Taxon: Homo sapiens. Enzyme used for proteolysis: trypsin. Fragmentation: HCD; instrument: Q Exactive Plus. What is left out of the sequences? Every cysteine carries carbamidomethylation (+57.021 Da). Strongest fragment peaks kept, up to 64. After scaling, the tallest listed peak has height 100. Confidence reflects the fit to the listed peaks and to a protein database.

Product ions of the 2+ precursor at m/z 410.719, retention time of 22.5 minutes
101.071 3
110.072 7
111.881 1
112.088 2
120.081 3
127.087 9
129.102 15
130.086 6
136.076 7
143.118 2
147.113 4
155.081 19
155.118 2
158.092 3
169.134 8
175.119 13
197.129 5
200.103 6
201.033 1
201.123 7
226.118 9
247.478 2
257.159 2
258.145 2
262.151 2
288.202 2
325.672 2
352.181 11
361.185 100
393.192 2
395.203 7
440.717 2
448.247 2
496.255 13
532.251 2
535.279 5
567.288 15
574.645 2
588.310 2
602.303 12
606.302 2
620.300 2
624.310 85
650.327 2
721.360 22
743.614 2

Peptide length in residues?
Its length is 8 residues.

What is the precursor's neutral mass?
It is 819.423 Da, since (m/z − 1.00728) × 2 gives that value.

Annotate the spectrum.
175.119 = y1 | 395.203 = y3 | 496.255 = y4 | 567.288 = y5 | 624.310 = y6 | 721.360 = y7 | 361.185 = y7^2+ | 197.129 = b2 | 158.092 = y1-NH3 | 606.302 = y6-H2O | 352.181 = y7-H2O^2+ | 169.134 = a2 | 127.087 = internal PG-CO | 155.081 = internal PG | 226.118 = internal PGA | 112.088 = immonium R-NH3 | 136.076 = immonium Y

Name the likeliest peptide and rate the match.
VPGATGYR
Confidence: firm

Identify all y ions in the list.
y1, y3, y4, y5, y6 and y7.

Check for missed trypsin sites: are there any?
Missed cleavages: none.

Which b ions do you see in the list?
b2.

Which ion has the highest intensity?
It is y7^2+ at m/z 361.185: the last 7 residues (PGATGYR), charge 2+.